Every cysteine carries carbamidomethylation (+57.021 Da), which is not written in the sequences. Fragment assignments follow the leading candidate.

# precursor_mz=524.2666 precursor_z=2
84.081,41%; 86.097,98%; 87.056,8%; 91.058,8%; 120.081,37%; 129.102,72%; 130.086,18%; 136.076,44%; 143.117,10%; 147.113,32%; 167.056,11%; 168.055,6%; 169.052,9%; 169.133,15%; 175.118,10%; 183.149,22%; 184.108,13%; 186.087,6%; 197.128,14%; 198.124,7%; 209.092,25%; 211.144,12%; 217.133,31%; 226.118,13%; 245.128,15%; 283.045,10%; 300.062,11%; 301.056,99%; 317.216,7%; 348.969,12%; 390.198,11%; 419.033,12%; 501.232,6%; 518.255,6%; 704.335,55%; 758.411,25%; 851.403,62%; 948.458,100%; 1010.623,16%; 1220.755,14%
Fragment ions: y1 +K = 147.113 | y3 +NE = 390.198 | y4 +Q = 518.255 | y5 +W = 704.335 | y6 +F = 851.403 | y7 +P = 948.458 | b2 +VP = 197.128 | y1-H2O = 129.102 | y1-NH3 = 130.086 | y4-NH3 = 501.232 | a2 = 169.133 | Imm-K-NH3 = 84.081 | Imm-N = 87.056 | Imm-F = 120.081
Assignment: VPFWQNEK
Assignment confidence: 99%
PTMs: none
Calculated mass: 1046.5185 Da
Precursor mass error: +0.1 ppm
Explained intensity: 47%
Bond coverage: 6 of 7
Protein: beta-galactosidase (BKM63_11295, A0A1J7BU21)
Location: 24-31
Observed mass: 1046.519 Da

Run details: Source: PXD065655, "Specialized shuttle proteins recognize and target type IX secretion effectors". The sample was obtained from Flavobacterium johnsoniae. Sample details: strain: CJ1827 (streptomycin-resistant derivative of ATCC 17061); material: cell lysate; medium: Casitone Yeast Extract (CYE); extract: anti-GFP co-immunoprecipitation after DSSO cross-linking. The enzyme used for digestion was trypsin. Spectrometer: Q Exactive Plus. Multiply charged fragments may be listed at their singly charged m/z, since the data were charge-deconvoluted.